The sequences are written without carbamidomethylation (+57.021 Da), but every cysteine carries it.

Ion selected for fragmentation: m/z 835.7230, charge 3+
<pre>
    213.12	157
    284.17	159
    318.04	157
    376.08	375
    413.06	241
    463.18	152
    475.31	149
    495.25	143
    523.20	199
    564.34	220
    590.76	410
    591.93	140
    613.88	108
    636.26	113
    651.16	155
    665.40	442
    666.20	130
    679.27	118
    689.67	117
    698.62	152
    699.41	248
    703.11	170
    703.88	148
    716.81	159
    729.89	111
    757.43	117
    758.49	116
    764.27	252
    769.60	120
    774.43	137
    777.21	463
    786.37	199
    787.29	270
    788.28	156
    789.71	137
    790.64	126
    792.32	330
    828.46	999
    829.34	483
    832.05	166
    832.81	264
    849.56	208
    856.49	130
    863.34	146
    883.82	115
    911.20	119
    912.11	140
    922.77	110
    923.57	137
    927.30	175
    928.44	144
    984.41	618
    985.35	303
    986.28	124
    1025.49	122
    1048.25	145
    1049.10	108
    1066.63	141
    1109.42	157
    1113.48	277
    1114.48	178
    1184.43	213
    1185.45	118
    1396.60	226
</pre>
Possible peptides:
#1 M[Oxidation]DLFLGVAMDPDAEGVYTTGTSAK	almost certain
PTMs: oxidation on M1
Elemental formula: C108H169N25O39S2
Calculated mass: 2504.1451 Da
Explained intensity: 46%
Protein: Uncharacterized protein (HMPREF0389_00797, D6GQ22)
Protein positions: 261-284
Organism: Filifactor alocis
Residues the ladder does not order: M1-L3, G6-V7, M9-D10, P11-D12, G20-K24
Matched peaks: y5 at 463.18 | y6 +T at 564.34 | y7 +T at 665.40 | y8 +Y at 828.46 | y9 +V at 927.30 | y10 +G at 984.41 | y11 +E at 1113.48 | y12 +A at 1184.43 | y14 +PD at 1396.60 | b3 +M[Oxidation]DL at 376.08 | b4 +F at 523.20 | b5 +L at 636.26 | b7 +GV at 792.32 | b8 +A at 863.34 | b10 +MD at 1109.42 | b15(2+) at 789.71 | y7+i at 666.20 | y8+i at 829.34 | y10+i at 985.35 | y11+i at 1114.48 | y12+i at 1185.45

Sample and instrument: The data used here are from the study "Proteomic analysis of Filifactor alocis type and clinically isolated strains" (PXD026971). The sample under study is from Filifactor alocis. The study compares the whole proteomes of a Filifactor alocis reference strain and nine clinical oral isolates by label-free quantification, in triplicate cultures per strain. Strains carrying the RTX toxin gene ftxA are compared with strains lacking it. Sample conditions: material: cells; medium: fastidious anaerobe agar; time: 3 days; extract: tryptic digest (PreOmics iST). The enzyme used for digestion was trypsin. Recorded with HCD fragmentation (instrument: Orbitrap Fusion). Fragments were measured at unit resolution, so match them within 0.5 m/z.